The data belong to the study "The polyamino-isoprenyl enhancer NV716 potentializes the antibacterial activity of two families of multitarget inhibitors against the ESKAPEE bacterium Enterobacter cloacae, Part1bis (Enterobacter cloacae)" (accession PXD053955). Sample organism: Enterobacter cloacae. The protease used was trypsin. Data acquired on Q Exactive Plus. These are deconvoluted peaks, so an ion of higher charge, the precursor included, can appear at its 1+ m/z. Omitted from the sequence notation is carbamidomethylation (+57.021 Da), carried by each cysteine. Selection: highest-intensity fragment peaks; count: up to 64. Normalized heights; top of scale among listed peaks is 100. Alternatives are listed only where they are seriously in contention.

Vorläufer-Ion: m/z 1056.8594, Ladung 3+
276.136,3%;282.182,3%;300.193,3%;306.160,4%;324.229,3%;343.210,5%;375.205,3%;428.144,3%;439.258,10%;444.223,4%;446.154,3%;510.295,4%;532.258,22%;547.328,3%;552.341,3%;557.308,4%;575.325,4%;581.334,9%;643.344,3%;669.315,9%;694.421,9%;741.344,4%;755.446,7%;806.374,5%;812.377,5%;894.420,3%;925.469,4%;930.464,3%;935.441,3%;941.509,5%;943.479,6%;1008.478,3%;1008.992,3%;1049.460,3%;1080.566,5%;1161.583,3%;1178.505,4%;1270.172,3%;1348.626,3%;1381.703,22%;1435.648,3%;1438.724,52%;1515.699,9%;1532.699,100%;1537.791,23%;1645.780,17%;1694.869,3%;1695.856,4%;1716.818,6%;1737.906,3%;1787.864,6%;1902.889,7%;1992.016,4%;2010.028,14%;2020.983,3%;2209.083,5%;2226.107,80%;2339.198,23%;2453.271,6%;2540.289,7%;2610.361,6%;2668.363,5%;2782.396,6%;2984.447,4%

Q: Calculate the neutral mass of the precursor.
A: Taking the proton mass 1.00728 off the m/z and then multiplying by 3 gives 3167.556 Da.

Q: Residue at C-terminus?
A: Arginine, symbol R.

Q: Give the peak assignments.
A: 306.160 is y2, 532.258 is y4, 669.315 is y5, 806.374 is y6, 1049.460 is y8, 1178.505 is y9, 1348.626 is y11, 1435.648 is y12, 1532.699 is y13, 1645.780 is y14, 1716.818 is y15, 1787.864 is y16, 894.420 is y16²⁺, 1902.889 is y17, 1008.478 is y18²⁺, 2226.107 is y20, 2339.198 is y21, 1270.172 is y23²⁺, 2610.361 is y24, 2782.396 is y26, 2984.447 is y28, 943.479 is b10, 2209.083 is y20-NH3, 1161.583 is y21-NH3²⁺, 812.377 is b9-H2O, 925.469 is b10-H2O, 282.182 is int(ALP), 324.229 is int(LLP), 439.258 is int(PLLD), 510.295 is int(PLLDA), 581.334 is int(PLLDAA)

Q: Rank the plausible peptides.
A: ALSDN[+0.9840]GASLLPLLDAALPSGIENEHHPEMR
Probability: 85%

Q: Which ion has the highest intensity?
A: m/z 1532.699 is due to y13, that is, the last 13 residues (PSGIENEHHPEMR), charge 1+.

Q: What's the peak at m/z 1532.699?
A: m/z 1532.699 represents y13, namely the last 13 residues (PSGIENEHHPEMR), charge 1+.